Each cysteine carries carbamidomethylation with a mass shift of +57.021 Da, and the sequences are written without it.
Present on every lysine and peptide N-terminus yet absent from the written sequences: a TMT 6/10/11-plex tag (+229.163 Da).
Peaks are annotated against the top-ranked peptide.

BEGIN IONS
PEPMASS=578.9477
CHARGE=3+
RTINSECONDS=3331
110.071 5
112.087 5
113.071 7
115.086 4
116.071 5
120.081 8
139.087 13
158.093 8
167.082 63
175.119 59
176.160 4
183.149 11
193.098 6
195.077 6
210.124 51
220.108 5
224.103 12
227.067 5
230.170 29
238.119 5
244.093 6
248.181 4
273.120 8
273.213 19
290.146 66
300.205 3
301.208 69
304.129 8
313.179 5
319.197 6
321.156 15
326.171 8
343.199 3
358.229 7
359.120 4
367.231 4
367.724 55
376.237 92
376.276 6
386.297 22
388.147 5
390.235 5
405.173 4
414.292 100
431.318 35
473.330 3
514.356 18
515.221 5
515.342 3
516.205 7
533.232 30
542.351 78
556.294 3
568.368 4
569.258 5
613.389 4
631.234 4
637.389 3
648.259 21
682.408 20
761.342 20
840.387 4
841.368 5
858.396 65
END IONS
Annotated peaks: 175.119 = y(1) +R | 290.146 = y(2) +D | 405.173 = y(3) +D | 533.232 = y(4) +Q | 648.259 = y(5) +D | 761.342 = y(6) +L | 858.396 = y(7) +P | 301.208 = b(1) +A | 414.292 = b(2) +L | 542.351 = b(3) +Q | 613.389 = b(4) +A | 158.093 = y(1)-17 | 273.120 = y(2)-17 | 388.147 = y(3)-17 | 515.221 = y(4)-18 | 516.205 = y(4)-17 | 631.234 = y(5)-17 | 840.387 = y(7)-18 | 841.368 = y(7)-17 | 682.408 = b(5)-98 | 273.213 = a(1) | 386.297 = a(2) | 514.356 = a(3) | 244.093 = int. DQ | 326.171 = int. PLD | 359.120 = int. DQD | 569.258 = int. PLDQD | 112.087 = Imm-R-17 | 230.170 = cleaved tag
Proposed peptides:
#1 ALQAS[Phospho]PPLDQDDR, 0.99
Mods: phosphorylation on S5
Mass error: +1.4 ppm
Bond coverage: 11 of 12
Protein: Tight junction protein 2 (TJP2, Q9UDY2)
Protein positions: 126-138
Species: Homo sapiens
Peptide ends: one end was not made by the enzyme
Order not fixed by the main ion series: S5-P6

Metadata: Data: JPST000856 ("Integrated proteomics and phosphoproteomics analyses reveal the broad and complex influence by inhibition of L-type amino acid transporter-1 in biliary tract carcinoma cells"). The sample derives from Homo sapiens. Experimental condition: strain: KKU-213; material: biliary tract cancer cells; extract: IMAC phosphopeptide enrichment. The proteins had been digested by trypsin. The instrument in this experiment was Q Exactive.